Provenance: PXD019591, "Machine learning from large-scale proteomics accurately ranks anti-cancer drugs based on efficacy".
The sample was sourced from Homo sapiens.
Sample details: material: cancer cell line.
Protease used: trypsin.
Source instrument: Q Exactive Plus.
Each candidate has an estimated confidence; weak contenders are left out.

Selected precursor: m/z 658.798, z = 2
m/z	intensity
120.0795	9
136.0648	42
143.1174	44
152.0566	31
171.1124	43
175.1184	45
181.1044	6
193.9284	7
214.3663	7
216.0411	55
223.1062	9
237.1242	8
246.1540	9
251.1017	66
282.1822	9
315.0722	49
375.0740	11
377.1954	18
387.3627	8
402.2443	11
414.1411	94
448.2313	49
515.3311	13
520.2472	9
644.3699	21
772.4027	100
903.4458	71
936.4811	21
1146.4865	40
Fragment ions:
175.1184 y1 +R
246.1540 y2 +A
377.1954 y3 +M
448.2313 y4 +A
772.4027 y7 +NPI
903.4458 y8 +M
1146.4865 y9 +Y[Phospho]
171.1124 b2 +VA
414.1411 b3 +Y[Phospho]
143.1174 a2
282.1822 PIA internal
315.0722 AY[Phospho] internal
375.0740 Y[Phospho]M internal
216.0411 imm Y(ph)
Likeliest peptide: VAY[Phospho]MNPIAMAR
Assignment confidence: 99%
Mods: phosphorylation on Y3
Formula: C54H90N15O17PS2
Calculated mass: 1315.5818 Da
Matched intensity: 70%
Measured neutral mass: 1315.581 Da
Another precursor seems to contribute: DYTYEELLNR (2+, m/z 658.31): y3 402.2443, y4 515.3311, y5 644.3699, y7 936.4811